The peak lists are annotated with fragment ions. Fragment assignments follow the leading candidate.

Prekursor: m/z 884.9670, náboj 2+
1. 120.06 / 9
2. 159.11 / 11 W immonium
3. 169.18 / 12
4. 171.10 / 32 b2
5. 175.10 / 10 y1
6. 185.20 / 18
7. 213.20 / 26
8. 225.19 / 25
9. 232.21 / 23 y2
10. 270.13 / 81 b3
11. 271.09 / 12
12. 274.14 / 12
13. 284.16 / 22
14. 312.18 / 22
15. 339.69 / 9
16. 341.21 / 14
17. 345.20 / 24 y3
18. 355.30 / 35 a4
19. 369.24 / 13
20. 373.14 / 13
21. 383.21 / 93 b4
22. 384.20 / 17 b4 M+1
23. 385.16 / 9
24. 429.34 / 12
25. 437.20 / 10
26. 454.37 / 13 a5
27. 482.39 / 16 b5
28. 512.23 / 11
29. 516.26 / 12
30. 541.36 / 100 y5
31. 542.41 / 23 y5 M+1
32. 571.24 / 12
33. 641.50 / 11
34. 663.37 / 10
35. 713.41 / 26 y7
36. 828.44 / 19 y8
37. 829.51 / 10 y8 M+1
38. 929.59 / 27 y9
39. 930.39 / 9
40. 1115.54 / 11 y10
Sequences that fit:
1) VAVLVGDWTDGDPVLGR (high)
Molecular formula: C79H125N21O25
Calculated monoisotopic mass: 1767.9155 Da
Precursor error: +2.2 ppm
Residues whose order the peaks leave open: V1-A2, G6-D7, G11-D12, P13-V14

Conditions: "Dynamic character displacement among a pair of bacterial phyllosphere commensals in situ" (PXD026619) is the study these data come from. Species in the dataset: Rhizobium sp. Leaf68 and Sphingomonas sp. Leaf257. Protease for the digest: trypsin. Instrument: Orbitrap Fusion, HCD. Expect fragment mass errors of up to 0.5 m/z.